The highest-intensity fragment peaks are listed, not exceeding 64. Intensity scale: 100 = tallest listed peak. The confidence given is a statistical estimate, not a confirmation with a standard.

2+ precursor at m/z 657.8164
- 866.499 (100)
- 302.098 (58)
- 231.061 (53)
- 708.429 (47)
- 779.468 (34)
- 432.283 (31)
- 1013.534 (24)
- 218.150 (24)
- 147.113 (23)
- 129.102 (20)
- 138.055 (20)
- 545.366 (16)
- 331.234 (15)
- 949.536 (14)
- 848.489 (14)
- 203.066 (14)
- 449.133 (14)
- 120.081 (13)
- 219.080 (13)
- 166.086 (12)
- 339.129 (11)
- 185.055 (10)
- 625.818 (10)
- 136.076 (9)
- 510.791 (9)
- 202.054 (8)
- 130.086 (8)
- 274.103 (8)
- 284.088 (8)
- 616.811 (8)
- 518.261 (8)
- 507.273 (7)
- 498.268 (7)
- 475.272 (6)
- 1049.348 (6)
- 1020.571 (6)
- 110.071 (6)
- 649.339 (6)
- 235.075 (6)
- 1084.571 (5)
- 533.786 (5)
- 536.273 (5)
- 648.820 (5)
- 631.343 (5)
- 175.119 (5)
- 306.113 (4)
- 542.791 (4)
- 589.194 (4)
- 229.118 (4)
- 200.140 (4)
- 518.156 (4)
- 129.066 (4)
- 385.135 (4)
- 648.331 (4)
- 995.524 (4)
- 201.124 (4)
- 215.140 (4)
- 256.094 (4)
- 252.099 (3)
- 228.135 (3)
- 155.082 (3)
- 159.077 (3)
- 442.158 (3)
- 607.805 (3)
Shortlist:
- DDAM[+15.9949]SAYITLAK 99%
Molecular formula: C56H91N13O21S | Calculated mass: 1313.6173 Da | Explained intensity: 80% | Bond coverage: 10 of 11 | Protein match: Acyl-CoA binding domain containing 7 (ACBD7, A0A8D3BM50) | Observed mass: 1313.618 Da
Peak assignments: {"y1": 147.113, "y2": 218.150, "y3": 331.234, "y4": 432.283, "y5": 545.366, "y6": 708.429, "y7": 779.468, "y8": 866.499, "y9": 1013.534, "y9(2+)": 507.273, "y10": 1084.571, "y10(2+)": 542.791, "b2": 231.061, "b3": 302.098, "b4": 449.133, "y1-18": 129.102, "y1-17": 130.086, "y2-18": 200.140, "y2-17": 201.124, "y8-18": 848.489, "y9-64": 949.536, "y9-18": 995.524, "y9-64(2+)": 475.272, "y9-18(2+)": 498.268, "y10-64": 1020.571, "y10-64(2+)": 510.791, "y10-18(2+)": 533.786, "b3-18": 284.088, "b4-64": 385.135, "b5-18": 518.156, "b6-18": 589.194, "a2": 203.066, "a3": 274.103, "parent-64(2+)": 625.818, "int SA": 159.077, "int IT": 215.140, "int AM[+15.9949]": 219.080, "int M[+15.9949]S": 235.075, "int AM[+15.9949]S": 306.113, "imm Y": 136.076}

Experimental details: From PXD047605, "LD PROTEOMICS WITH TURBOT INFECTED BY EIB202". Organism(s): Scophthalmus maximus. Sample conditions: material: liver lipid droplets; time: 48 hours post-injection; treatment: PBS injection (control). The digestion used trypsin. Instrument = Q Exactive HF; fragmentation = HCD.